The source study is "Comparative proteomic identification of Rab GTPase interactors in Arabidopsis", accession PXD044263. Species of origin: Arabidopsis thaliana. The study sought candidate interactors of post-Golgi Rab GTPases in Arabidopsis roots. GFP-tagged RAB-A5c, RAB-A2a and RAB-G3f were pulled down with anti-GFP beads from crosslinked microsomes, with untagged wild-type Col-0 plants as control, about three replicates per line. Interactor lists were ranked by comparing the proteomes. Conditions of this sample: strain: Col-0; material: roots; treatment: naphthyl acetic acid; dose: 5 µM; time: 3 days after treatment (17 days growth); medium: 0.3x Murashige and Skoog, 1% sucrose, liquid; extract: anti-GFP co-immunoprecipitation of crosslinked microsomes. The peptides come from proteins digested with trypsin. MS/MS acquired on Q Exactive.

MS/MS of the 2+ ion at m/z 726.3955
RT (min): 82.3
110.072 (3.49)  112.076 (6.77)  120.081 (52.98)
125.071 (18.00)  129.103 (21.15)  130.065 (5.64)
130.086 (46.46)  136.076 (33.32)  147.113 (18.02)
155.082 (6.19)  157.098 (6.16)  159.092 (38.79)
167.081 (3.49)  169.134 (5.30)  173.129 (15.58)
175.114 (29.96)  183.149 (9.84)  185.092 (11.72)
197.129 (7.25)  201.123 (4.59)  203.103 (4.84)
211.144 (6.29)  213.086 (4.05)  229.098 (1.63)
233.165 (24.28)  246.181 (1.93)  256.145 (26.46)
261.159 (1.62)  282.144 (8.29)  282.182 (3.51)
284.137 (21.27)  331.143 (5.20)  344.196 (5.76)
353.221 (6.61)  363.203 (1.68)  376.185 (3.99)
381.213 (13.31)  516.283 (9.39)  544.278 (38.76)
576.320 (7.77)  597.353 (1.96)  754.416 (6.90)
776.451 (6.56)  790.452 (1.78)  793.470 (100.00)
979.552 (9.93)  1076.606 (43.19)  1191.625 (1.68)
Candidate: LFDPWPVFFKR
Confidence: 0.99
Calculated mass: 1450.7761 Da
Backbone bonds with an ion: 5 of 10
Precursor neutral mass: 1450.776 Da
Fragment annotation: F immonium (120.081) | W immonium (159.092) | a2 (233.165) | b2 (261.159) | int(PVF) (344.196) | b3 (376.185) | y4 (597.353) | y6-NH3 (776.451) | y6 (793.470) | y7 (979.552) | y8 (1076.606) | y9 (1191.625)